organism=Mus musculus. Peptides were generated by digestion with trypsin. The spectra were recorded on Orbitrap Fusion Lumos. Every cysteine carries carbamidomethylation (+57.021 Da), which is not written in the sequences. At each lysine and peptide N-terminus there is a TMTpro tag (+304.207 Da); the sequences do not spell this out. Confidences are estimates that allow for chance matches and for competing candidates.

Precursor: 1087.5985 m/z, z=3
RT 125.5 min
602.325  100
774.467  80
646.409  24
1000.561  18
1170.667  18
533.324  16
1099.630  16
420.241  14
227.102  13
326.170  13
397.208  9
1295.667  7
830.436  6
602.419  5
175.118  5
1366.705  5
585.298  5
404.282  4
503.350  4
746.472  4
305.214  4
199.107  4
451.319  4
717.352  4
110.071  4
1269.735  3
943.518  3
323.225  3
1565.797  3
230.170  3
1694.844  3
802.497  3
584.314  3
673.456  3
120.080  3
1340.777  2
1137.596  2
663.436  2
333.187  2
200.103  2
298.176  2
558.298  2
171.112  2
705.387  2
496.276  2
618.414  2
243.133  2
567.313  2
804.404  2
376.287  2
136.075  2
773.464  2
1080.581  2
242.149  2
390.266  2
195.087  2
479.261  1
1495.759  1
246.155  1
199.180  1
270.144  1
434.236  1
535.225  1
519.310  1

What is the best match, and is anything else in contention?
DLLQPEVAVALLEAQAGTGHIIDPATSAR
Estimated probability: 99%
Also possible: none

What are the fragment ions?
175.118 → y1
246.155 → y2
333.187 → y3
434.236 → y4
602.325 → y6
717.352 → y7
830.436 → y8
943.518 → y9
1080.581 → y10
1137.596 → y11
1295.667 → y13
1366.705 → y14
1565.797 → y16
1694.844 → y17
420.241 → b1
533.324 → b2
646.409 → b3
774.467 → b4
1000.561 → b6
1099.630 → b7
1170.667 → b8
1269.735 → b9
1340.777 → b10
584.314 → y6-H2O
585.298 → y6-NH3
618.414 → a3
746.472 → a4
171.112 → int. VA
195.087 → int. GH
199.107 → int. PE-CO
200.103 → int. AQ
227.102 → int. PE
242.149 → int. LQ
243.133 → int. LE
270.144 → int. PAT
326.170 → int. PEV
397.208 → int. PEVA
479.261 → int. HIID
496.276 → int. PEVAV
567.313 → int. PEVAVA
110.071 → imm. H
305.214 → tag ion